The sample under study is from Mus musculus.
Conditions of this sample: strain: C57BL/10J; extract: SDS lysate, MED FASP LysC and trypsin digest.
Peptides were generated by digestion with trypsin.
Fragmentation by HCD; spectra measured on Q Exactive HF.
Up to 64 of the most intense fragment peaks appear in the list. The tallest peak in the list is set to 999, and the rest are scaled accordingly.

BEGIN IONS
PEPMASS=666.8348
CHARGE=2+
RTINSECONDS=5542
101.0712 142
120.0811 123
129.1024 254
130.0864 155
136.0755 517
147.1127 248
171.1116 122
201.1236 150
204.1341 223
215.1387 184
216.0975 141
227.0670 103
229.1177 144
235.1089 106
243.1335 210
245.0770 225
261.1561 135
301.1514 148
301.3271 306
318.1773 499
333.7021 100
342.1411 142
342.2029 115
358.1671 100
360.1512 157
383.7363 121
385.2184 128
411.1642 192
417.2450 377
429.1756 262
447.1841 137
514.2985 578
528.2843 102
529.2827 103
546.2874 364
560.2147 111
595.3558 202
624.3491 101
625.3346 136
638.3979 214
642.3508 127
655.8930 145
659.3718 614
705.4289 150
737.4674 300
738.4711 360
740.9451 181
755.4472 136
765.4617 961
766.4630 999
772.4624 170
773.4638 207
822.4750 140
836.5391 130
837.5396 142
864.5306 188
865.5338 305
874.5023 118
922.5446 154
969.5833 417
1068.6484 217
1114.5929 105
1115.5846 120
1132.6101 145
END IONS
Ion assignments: 147.11 (y1) | 261.16 (y2) | 417.25 (y4) | 514.30 (y5) | 642.35 (y6) | 755.45 (y7) | 360.15 (b3) | 447.18 (b4) | 129.10 (y1-H2O) | 130.09 (y1-NH3) | 625.33 (y6-NH3) | 342.14 (b3-H2O) | 429.18 (b4-H2O) | 560.21 (b5-H2O) | 101.07 (immonium Q) | 120.08 (immonium F)
Candidates:
1) [Gln->pyro-Glu]-QFTSMLQPGVNK | probable
PTMs: cyclisation to pyroglutamate on the N-terminus | Matched intensity: 22% | Bond coverage: 8 of 11 | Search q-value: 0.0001 | Organism: Mus musculus | Measured neutral mass: 1331.655 Da
Likely co-fragmented peptide: DRLPLAVVGSNTIIEVNGK [z=3] - 204.13 (y2) | 318.18 (y3) | 385.22 (b3) | 546.29 (y5) | 595.36 (b5) | 659.37 (y6) | 765.46 (b7) | 864.53 (b8)